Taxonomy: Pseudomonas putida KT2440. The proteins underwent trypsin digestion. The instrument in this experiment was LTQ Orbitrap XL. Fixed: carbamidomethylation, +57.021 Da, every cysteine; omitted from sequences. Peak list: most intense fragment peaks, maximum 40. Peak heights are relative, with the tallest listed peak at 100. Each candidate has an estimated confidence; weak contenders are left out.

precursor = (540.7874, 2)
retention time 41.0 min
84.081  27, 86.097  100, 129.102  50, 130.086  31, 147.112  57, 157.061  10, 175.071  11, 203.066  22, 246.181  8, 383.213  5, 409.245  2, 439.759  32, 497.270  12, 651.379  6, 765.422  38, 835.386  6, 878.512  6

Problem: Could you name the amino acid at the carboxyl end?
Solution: K, that is, lysine.

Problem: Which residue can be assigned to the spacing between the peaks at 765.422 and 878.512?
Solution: It works out to 113.090, which fits leucine or isoleucine (L/I) (residue mass 113.084).

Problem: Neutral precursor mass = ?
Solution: A neutral mass of 1079.560 Da follows from (m/z − 1.00728) × 2.

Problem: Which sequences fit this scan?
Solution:
  SDINNKYVK: 0.99

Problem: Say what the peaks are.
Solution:
* 84.081 = imm. K-NH3
* 86.097 = imm. L/I
* 129.102 = y1-H2O
* 130.086 = y1-NH3
* 147.112 = y1
* 175.071 = a2
* 203.066 = b2
* 246.181 = y2
* 383.213 = y6^2
* 409.245 = y3
* 439.759 = y7^2
* 497.270 = y8^2
* 651.379 = y5
* 765.422 = y6
* 835.386 = b7
* 878.512 = y7

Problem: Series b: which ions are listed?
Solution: b2 and b7.

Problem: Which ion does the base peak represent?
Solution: Assignment for m/z 86.097: imm. L/I, i.e. the immonium ion of leucine or isoleucine.